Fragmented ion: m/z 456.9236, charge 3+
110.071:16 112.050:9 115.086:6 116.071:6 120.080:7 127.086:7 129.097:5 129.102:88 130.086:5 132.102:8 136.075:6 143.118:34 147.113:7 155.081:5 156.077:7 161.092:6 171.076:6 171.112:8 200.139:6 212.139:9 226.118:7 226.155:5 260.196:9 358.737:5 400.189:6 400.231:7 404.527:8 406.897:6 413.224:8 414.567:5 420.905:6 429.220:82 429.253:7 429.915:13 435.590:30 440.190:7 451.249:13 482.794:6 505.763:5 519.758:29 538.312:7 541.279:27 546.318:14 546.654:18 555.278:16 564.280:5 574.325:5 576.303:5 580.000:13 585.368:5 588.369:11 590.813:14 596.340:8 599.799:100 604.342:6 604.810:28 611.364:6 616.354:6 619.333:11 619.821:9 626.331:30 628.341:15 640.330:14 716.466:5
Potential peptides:
1) M(ox)KETFKEKAKL [0.90]
Formula: C61H105N15O18S
Theoretical neutral mass: 1367.7483 Da
Precursor mass error: +0.5 ppm
Explained intensity: 14%
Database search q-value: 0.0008
Protein: Peroxisomal trans-2-enoyl-CoA reductase (PECR, Q9BY49)
Location: 293-303
Annotation: 435.590 (parent-64^3); 451.249 (parent-17^3); 588.369 (y5); 619.333 (b10^2); 260.196 (y2); 212.139 (b2-64); 132.102 (y1); 120.080 (immonium F); 538.312 (y9-18^2); 482.794 (y8^2); 611.364 (y10^2); 358.737 (y6^2); 716.466 (y6)

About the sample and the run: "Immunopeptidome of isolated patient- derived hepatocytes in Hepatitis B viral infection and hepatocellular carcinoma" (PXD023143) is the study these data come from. The origin of the sample is Homo sapiens. The sample: extract: HLA-I bound peptides (immunoprecipitation). The samples were not digested with a protease. Run on Orbitrap Fusion Lumos, fragmented with HCD.